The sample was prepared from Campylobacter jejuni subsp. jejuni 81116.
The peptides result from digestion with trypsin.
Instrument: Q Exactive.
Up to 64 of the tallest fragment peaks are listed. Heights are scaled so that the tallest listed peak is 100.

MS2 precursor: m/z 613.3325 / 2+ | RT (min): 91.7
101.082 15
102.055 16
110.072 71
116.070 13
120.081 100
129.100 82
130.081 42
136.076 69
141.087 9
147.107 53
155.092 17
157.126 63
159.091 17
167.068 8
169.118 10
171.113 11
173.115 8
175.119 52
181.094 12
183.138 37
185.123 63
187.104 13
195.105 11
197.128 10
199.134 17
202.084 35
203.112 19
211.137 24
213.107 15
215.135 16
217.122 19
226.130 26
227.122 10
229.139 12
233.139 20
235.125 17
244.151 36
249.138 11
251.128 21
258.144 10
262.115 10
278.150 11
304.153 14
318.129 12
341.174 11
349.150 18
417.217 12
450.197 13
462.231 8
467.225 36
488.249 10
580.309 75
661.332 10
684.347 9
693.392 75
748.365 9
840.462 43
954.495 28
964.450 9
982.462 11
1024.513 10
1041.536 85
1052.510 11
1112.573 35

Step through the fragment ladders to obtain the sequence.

With a charge of 2+, the precursor at m/z 613.3325 amounts to 1224.650 Da as a neutral molecule.

y-ion series, C-terminus onward, starting at 19.018 (water plus a proton):
y1 175.119: +156.101 = R
y3 467.225: +292.106 = a gap (could be E + Y, in either order)
y4 580.309: +113.084 = L/I
y5 693.392: +113.083 = L/I
y6 840.462: +147.070 = F
y8 1041.536: +201.074 = a gap (could be N + S, in either order)
y9 1112.573: +71.037 = A
From the last y ion to the whole peptide (MH+): 113.08 = L/I

These singly charged ions give only part of the sequence: LA[201.074]FLL[292.106]R. Mass does not tell L from I, so L stands for either.

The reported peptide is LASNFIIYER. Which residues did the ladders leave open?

Gap 201.074 -> SN (201.075)
Gap 292.106 -> YE (292.106)
Whole peptide: calculated 1224.650 Da, measured 1224.650.

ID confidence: 99%
Ion assignments: 102.055 E immonium; 120.081 F immonium; 136.076 Y immonium; 175.119 y(1); 349.150 internal SNF; 450.197 y(3)-NH3; 462.231 internal SNFI; 467.225 y(3); 580.309 y(4); 693.392 y(5); 840.462 y(6); 1024.513 y(8)-NH3; 1041.536 y(8); 1112.573 y(9)